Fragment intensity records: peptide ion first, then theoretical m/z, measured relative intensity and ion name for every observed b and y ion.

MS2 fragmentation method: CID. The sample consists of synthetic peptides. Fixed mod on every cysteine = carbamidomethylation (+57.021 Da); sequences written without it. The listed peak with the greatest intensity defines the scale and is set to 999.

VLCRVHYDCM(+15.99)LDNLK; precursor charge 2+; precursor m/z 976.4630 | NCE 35
374.240 | 161 y(3)
455.212 | 21 y(7)^2
489.267 | 44 y(4)
522.258 | 53 b(8)^2
529.292 | 86 b(4)
594.257 | 16 y(9)^2
602.273 | 49 b(9)^2
602.351 | 49 y(5)
628.360 | 216 b(5)
662.787 | 22 y(10)^2
712.321 | 19 y(11)^2
732.333 | 75 b(11)^2
749.386 | 39 y(6)
765.419 | 285 b(6)
789.847 | 60 b(12)^2
790.371 | 112 y(12)^2
846.868 | 277 b(13)^2
870.387 | 80 y(13)^2
903.410 | 699 b(14)^2
909.417 | 514 y(7)
926.929 | 112 y(14)^2
928.482 | 310 b(7)
1024.444 | 62 y(8)
1043.509 | 999 b(8)
1187.507 | 155 y(9)
1203.540 | 60 b(9)
1324.566 | 59 y(10)
1350.575 | 8 b(10)
1463.659 | 62 b(11)
1578.686 | 255 b(12)
1579.736 | 120 y(12)
1805.813 | 16 b(14)

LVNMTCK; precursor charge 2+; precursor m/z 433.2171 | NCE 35
147.113 | 6 y(1)
213.160 | 241 b(2)
270.119 | 1 y(4)^2
307.143 | 13 y(2)
327.141 | 73 y(5)^2
327.203 | 73 b(3)
376.675 | 11 y(6)^2
408.191 | 68 y(3)
458.243 | 13 b(4)
539.232 | 74 y(4)
559.291 | 7 b(5)
653.275 | 999 y(5)
719.321 | 11 b(6)
752.343 | 35 y(6)

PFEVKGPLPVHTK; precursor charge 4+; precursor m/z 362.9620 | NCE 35
124.584 | 1 y(2)^2
129.078 | 337 y(3)^3
147.113 | 31 y(1)
162.101 | 1 y(4)^3
193.113 | 141 y(3)^2
232.146 | 4 y(6)^3
242.648 | 5 y(4)^2
245.128 | 261 b(2)
248.160 | 159 y(2)
264.497 | 226 y(7)^3
283.504 | 565 y(8)^3
291.174 | 467 y(5)^2
301.171 | 2 b(5)^2
326.203 | 69 y(9)^3
329.682 | 96 b(6)^2
347.716 | 270 y(6)^2
359.226 | 1 y(10)^3
374.171 | 527 b(3)
385.219 | 401 y(3)
396.242 | 534 y(7)^2
401.229 | 152 b(11)^3
424.753 | 611 y(8)^2
434.750 | 19 b(8)^2
434.912 | 999 b(12)^3
451.263 | 434 y(12)^3
473.239 | 400 b(4)
483.276 | 191 b(9)^2
484.288 | 246 y(4)
488.801 | 61 y(9)^2
532.811 | 110 b(10)^2
538.335 | 118 y(10)^2
581.341 | 818 y(5)
601.334 | 124 b(5)
601.340 | 124 b(11)^2
602.856 | 79 y(11)^2
658.356 | 25 b(6)
676.390 | 9 y(12)^2
694.425 | 51 y(6)
755.409 | 3 b(7)
791.477 | 5 y(7)
848.499 | 22 y(8)
868.493 | 10 b(8)
965.545 | 1 b(9)
976.594 | 1 y(9)

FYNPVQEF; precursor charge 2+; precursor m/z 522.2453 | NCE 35
166.086 | 508 y(1)
295.129 | 254 y(2)
311.139 | 125 b(2)
423.187 | 473 y(3)
425.182 | 671 b(3)
522.235 | 21 b(4)
522.256 | 21 y(4)
619.309 | 894 y(5)
621.303 | 607 b(5)
733.352 | 88 y(6)
749.362 | 491 b(6)
878.404 | 999 b(7)
896.415 | 38 y(7)

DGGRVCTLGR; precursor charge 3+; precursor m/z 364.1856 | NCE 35
116.574 | 3 y(2)^2
173.056 | 286 b(2)
173.116 | 286 y(3)^2
175.119 | 108 y(1)
193.593 | 24 b(4)^2
223.640 | 110 y(4)^2
230.077 | 71 b(3)
232.140 | 540 y(2)
243.127 | 115 b(5)^2
303.655 | 158 y(5)^2
323.142 | 455 b(6)^2
345.224 | 424 y(3)
373.666 | 54 b(7)^2
386.178 | 95 b(4)
430.208 | 254 b(8)^2
431.240 | 159 y(7)^2
446.272 | 999 y(4)
458.719 | 92 b(9)^2
459.751 | 940 y(8)^2
485.247 | 51 b(5)
488.261 | 378 y(9)^2
606.303 | 76 y(5)
645.277 | 52 b(6)
705.371 | 13 y(6)
746.325 | 24 b(7)

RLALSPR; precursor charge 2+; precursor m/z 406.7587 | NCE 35
175.119 | 259 y(1)
270.192 | 43 b(2)
271.176 | 8 b(5)^2
272.166 | 130 y(5)^2
272.172 | 130 y(2)
319.703 | 1 b(6)^2
328.708 | 7 y(6)^2
341.230 | 89 b(3)
359.204 | 106 y(3)
454.314 | 250 b(4)
472.288 | 158 y(4)
541.346 | 999 b(5)
543.325 | 511 y(5)
638.398 | 113 b(6)
656.409 | 769 y(6)

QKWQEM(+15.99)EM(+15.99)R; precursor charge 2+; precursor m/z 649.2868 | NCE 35
257.161 | 72 b(2)
286.153 | 5 b(4)^2
322.154 | 230 y(2)
364.141 | 5 y(5)^2
424.192 | 4 b(6)^2
443.240 | 135 b(3)
451.197 | 96 y(3)
488.713 | 6 b(7)^2
521.210 | 126 y(7)^2
562.231 | 6 b(8)^2
571.299 | 42 b(4)
585.258 | 241 y(8)^2
598.232 | 388 y(4)
700.341 | 126 b(5)
727.275 | 336 y(5)
847.377 | 14 b(6)
855.333 | 360 y(6)
976.419 | 119 b(7)
1041.413 | 999 y(7)
1123.455 | 28 b(8)

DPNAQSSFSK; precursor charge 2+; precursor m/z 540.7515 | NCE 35
213.087 | 109 b(2)
234.145 | 107 y(2)
278.142 | 1 y(5)^2
327.130 | 161 b(3)
342.172 | 11 y(6)^2
377.690 | 18 y(7)^2
381.213 | 173 y(3)
398.167 | 519 b(4)
434.712 | 267 y(8)^2
468.245 | 212 y(4)
483.238 | 755 y(9)^2
526.226 | 236 b(5)
555.277 | 687 y(5)
613.258 | 92 b(6)
683.336 | 999 y(6)
700.290 | 36 b(7)
754.373 | 637 y(7)
847.358 | 83 b(8)
868.416 | 371 y(8)
934.390 | 73 b(9)
965.469 | 2 y(9)

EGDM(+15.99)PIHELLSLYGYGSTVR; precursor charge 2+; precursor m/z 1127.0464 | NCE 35
375.235 | 36 y(3)
449.134 | 36 b(4)
462.267 | 67 y(4)
519.289 | 166 y(5)
546.186 | 33 b(5)
576.274 | 13 b(10)^2
608.322 | 46 y(11)^2
659.271 | 51 b(6)
676.332 | 13 b(12)^2
682.352 | 146 y(6)
729.385 | 17 y(13)^2
739.373 | 600 y(7)
786.374 | 70 b(14)^2
796.329 | 109 b(7)
797.915 | 236 y(14)^2
854.457 | 38 y(15)^2
896.417 | 40 b(16)^2
902.437 | 752 y(8)
902.983 | 310 y(16)^2
925.372 | 173 b(8)
939.933 | 56 b(17)^2
976.501 | 882 y(17)^2
990.456 | 89 b(18)^2
1015.521 | 487 y(9)
1034.014 | 156 y(18)^2
1038.456 | 244 b(9)
1062.525 | 453 y(19)^2
1102.553 | 999 y(10)
1151.540 | 173 b(10)
1215.637 | 526 y(11)
1238.572 | 93 b(11)
1328.721 | 601 y(12)
1351.656 | 109 b(12)
1457.763 | 570 y(13)
1514.720 | 164 b(13)
1571.741 | 50 b(14)
1594.822 | 644 y(14)
1707.906 | 34 y(15)
1734.804 | 46 b(15)
1791.826 | 35 b(16)
1804.959 | 211 y(16)
1878.858 | 19 b(17)
1951.995 | 3 y(17)
1979.906 | 8 b(18)

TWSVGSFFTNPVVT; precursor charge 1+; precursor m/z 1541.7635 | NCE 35
474.235 | 5 b(4)
529.298 | 13 y(5)
531.256 | 4 b(5)
618.288 | 11 b(6)
630.346 | 15 y(6)
765.357 | 25 b(7)
777.414 | 87 y(7)
912.425 | 31 b(8)
924.483 | 59 y(8)
1011.515 | 27 y(9)
1013.473 | 57 b(9)
1068.536 | 74 y(10)
1127.516 | 343 b(10)
1167.604 | 60 y(11)
1224.568 | 37 b(11)
1254.636 | 155 y(12)
1323.637 | 205 b(12)
1422.705 | 999 b(13)
1440.716 | 9 y(13)